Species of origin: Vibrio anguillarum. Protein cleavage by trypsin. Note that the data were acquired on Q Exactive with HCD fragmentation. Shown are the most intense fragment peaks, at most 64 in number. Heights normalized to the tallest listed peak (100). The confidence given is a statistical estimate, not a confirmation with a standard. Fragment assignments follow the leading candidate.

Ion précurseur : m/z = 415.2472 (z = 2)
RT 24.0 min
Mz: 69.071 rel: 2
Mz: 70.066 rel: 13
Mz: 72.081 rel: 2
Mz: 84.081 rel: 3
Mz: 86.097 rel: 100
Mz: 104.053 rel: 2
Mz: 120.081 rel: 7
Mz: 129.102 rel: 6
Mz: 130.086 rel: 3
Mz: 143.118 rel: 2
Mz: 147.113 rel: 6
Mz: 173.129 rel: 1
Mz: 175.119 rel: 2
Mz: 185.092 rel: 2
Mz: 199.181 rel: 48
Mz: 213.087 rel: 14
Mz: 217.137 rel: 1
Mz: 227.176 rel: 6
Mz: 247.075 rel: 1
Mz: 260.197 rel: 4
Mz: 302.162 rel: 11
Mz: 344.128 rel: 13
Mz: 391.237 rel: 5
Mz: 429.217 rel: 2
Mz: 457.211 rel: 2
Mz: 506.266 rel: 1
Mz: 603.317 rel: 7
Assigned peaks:
147.113 y1
260.197 y2
391.237 y3
506.266 y4
603.317 y5
302.162 y5++
227.176 b2
129.102 y1-H2O
130.086 y1-NH3
199.181 a2
185.092 int PD-CO
213.087 int PD
247.075 int DM
344.128 int PDM
457.211 int IPDM
70.066 immonium P
84.081 immonium K-NH3
86.097 immonium L/I
104.053 immonium M
Proposed sequence: LIPDMLK - 0.99
Modified residues: none; Monoisotopic mass: 828.4779 Da; Mass error: +2.3 ppm; Matched intensity: 93%; Backbone bonds with an ion: 5 of 6; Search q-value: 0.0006; Stretches of unproven order: none